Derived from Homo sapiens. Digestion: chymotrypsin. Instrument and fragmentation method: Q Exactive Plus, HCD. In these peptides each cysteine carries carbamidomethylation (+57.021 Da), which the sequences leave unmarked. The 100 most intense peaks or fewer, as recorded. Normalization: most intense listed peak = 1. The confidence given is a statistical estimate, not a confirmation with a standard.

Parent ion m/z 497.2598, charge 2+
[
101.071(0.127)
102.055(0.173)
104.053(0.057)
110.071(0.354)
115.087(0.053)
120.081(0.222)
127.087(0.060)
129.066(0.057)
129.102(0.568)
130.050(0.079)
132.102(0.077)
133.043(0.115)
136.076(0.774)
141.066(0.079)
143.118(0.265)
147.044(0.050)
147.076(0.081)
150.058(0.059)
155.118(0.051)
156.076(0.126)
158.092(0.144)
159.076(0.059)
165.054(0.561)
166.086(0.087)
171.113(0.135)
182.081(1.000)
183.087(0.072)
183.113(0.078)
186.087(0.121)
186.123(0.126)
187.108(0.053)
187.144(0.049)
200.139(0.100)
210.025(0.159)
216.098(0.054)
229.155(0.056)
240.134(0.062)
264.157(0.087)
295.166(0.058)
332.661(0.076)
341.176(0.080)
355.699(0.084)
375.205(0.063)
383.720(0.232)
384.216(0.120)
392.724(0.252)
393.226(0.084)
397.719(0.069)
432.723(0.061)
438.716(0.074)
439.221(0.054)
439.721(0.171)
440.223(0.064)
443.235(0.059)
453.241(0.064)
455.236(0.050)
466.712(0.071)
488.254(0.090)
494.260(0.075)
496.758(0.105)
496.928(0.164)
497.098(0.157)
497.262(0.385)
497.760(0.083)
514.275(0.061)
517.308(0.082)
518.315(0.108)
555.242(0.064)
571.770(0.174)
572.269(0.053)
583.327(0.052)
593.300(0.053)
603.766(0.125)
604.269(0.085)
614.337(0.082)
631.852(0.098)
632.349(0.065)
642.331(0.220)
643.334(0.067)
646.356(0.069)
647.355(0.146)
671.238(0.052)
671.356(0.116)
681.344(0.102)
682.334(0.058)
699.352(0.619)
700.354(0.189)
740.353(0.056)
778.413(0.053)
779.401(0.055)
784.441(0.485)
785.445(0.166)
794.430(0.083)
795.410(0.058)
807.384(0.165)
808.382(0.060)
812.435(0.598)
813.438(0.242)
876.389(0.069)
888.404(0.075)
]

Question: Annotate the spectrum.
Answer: Imm-Q at 101.071; Imm-Y at 136.076; y1 at 182.081; b3 at 216.098; y2 at 295.166; b8-H2O^2+ at 341.176; b9-H2O^2+ at 397.719; b5 at 443.235; precursor-H2O^2+ at 488.254; precursor^2+ at 497.262; precursor^2+ 13C at 497.760; b6 at 514.275; a7 at 614.337; b7 at 642.331; b7 13C at 643.334; a8 at 671.356; b8-H2O at 681.344; b8 at 699.352; b8 13C at 700.354; y7 at 778.413; a9 at 784.441; a9 13C at 785.445; b9-H2O at 794.430; b9-NH3 at 795.410; b9 at 812.435; b9 13C at 813.438

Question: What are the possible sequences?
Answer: GGTARAQGLY [99%]

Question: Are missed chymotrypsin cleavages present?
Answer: The chain stayed uncut after L9, which makes 1.

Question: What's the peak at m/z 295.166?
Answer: m/z 295.166 is assigned as y2, that is, the last 2 residues (LY), charge 1+.

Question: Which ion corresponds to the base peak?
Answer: m/z 182.081 represents y1, namely the last residue (Y), charge 1+.

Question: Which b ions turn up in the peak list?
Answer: b3, b5, b6, b7, b8 and b9.